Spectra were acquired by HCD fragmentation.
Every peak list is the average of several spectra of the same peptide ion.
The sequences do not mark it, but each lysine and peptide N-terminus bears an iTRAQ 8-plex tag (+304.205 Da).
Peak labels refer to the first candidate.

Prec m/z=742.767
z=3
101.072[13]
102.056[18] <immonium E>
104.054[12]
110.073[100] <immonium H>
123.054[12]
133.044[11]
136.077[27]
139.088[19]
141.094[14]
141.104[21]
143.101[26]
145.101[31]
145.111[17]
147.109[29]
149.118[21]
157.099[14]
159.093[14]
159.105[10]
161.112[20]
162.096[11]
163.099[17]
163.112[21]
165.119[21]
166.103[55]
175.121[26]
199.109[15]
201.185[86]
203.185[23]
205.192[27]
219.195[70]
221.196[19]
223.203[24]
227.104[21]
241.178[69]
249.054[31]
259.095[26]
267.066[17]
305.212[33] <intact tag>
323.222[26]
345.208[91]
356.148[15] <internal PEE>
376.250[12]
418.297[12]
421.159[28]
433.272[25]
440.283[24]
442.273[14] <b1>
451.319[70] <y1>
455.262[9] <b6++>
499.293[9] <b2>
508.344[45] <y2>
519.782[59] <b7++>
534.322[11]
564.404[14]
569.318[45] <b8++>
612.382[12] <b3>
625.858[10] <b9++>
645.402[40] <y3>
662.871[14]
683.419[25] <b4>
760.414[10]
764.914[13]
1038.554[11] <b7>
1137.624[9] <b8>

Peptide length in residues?
Its length is 15 residues.

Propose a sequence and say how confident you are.
HGLAPEEVLAFIHGK
Confidence in the match: almost certain

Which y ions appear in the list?
y1, y2 and y3.

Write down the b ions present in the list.
b1, b2, b3, b4, b6, b7, b8 and b9.

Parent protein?
Hexitol phosphatase A (hxpA, P77625), residues 32 to 46.

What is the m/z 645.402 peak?
m/z 645.402 is identified as y3, representing the last 3 residues (HGK), charge 1+.